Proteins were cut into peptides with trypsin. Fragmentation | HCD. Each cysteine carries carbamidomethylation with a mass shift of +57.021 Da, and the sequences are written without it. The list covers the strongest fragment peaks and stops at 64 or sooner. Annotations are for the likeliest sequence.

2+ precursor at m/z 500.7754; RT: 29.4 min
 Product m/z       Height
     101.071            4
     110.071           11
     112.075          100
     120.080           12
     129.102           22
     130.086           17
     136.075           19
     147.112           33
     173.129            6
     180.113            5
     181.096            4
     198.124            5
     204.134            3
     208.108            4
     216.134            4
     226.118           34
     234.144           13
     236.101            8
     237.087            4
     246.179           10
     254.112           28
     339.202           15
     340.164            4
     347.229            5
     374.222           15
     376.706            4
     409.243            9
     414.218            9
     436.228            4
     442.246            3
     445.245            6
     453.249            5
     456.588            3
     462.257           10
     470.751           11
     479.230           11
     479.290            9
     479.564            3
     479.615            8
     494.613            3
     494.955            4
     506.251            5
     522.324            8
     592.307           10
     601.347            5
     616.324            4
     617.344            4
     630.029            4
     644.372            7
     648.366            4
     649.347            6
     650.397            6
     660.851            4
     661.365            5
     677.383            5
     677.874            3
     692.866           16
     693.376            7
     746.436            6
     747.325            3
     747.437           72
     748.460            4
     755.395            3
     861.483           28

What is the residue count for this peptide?
A total of 8 residues.

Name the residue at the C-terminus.
It is lysine (K).

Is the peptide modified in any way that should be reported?
Modified: yes (acetylation on the N-terminus).

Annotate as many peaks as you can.
147.112 is y1 +K; 246.179 is y2 +V; 409.243 is y3 +Y; 522.324 is y4 +I; 747.437 is y6 +PQ; 374.222 is y6^2+; 861.483 is y7 +N; 254.112 is b2 +[+42.0106]-PN; 592.307 is b5 +PQI; 129.102 is y1-H2O; 130.086 is y1-NH3; 236.101 is b2-H2O; 237.087 is b2-NH3; 112.075 is a1; 226.118 is a2; 339.202 is int. PQI; 101.071 is imm. Q; 136.075 is imm. Y

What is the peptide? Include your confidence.
[+42.0106]-PNPQIYVK [99%]